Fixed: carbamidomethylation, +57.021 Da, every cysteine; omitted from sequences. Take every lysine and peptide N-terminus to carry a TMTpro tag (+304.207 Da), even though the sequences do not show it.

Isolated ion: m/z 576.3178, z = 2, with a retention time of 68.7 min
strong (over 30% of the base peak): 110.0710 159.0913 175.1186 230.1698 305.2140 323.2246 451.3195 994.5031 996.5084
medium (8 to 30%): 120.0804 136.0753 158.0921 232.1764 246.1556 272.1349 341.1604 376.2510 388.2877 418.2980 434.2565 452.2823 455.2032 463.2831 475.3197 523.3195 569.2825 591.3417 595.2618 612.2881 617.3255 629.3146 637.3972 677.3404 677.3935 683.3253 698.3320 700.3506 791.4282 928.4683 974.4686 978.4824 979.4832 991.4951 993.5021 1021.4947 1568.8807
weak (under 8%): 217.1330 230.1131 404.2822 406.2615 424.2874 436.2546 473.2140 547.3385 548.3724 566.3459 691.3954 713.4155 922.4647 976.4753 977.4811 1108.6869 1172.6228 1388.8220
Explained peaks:
  120.0804 immonium F
  158.0921 y1-NH3+
  159.0913 immonium W
  175.1186 y1+
  272.1349 y2-NH3+
  305.2140 intact tag
  341.1604 int PGW
  424.2874 a1+
  452.2823 b1+
  455.2032 int PGWN
  523.3195 b2+
  612.2881 y5-NH3+
  629.3146 y5+
  677.3935 b4+
  683.3253 y6-NH3+
  700.3506 y6+
Best hit: FAPGWNR [very likely, 90%]
Formula: C48[13C]7H79N13[15N]2O12
Calculated mass: 1150.6208 Da
Protein: RNA binding motif protein 6 (Rbm6, S4R1W5)
Position in protein: 22-28
Observed mass: 1150.621 Da
Order taken from the database: P3-G4, W5-N6

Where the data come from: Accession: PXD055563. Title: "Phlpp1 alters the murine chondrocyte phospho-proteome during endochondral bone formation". Derived from Mus musculus. The sample: material: chondrocytes; extract: total protein (unenriched); fraction: 01. Digestion: trypsin. The spectra were recorded on Orbitrap Fusion Lumos.